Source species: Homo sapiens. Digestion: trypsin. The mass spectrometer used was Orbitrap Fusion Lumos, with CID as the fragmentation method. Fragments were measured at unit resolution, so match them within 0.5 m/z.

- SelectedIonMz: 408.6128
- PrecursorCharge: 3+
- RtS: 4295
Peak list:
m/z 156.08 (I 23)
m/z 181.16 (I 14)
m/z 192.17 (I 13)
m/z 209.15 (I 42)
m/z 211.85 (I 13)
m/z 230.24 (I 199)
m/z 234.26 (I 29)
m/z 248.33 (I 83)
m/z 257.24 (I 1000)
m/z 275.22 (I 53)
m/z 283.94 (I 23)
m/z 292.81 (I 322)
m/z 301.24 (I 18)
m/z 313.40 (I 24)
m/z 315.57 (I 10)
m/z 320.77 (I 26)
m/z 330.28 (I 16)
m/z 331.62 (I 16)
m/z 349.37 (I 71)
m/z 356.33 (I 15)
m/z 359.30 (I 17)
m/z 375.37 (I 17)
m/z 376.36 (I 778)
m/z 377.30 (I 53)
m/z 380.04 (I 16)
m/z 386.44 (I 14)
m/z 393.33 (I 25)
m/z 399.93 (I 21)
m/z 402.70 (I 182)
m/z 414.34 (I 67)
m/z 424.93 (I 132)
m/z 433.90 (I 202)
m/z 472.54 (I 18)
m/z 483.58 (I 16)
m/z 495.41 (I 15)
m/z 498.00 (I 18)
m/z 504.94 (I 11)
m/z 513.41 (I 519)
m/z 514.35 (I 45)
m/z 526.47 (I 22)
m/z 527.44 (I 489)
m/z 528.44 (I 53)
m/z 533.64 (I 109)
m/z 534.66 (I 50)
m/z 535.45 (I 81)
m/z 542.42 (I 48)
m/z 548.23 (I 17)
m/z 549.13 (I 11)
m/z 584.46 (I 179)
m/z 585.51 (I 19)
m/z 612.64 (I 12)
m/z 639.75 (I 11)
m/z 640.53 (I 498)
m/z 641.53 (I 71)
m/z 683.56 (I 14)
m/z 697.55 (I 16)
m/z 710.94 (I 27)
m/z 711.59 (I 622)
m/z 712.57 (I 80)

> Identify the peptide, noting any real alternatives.
(tmt)-ALLLAHK(tmt) 0.99

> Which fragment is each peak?
* 257.24 = y2 2+
* 292.81 = y3 2+
* 320.77 = b4 2+
* 349.37 = y4 2+
* 376.36 = y1
* 377.30 = y1 13C
* 402.70 = precursor-H2O 3+
* 414.34 = b2
* 424.93 = b6 2+
* 513.41 = y2
* 514.35 = y2 13C
* 527.44 = b3
* 528.44 = b3 13C
* 584.46 = y3
* 585.51 = y3 13C
* 640.53 = b4
* 641.53 = b4 13C
* 711.59 = b5
* 712.57 = b5 13C

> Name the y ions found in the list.
y1, y2, y3 and y4.

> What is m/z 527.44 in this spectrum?
The signal at m/z 527.44 corresponds to b3, namely the first 3 residues (ALL), charge 1+.

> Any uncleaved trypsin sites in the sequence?
The peptide contains none.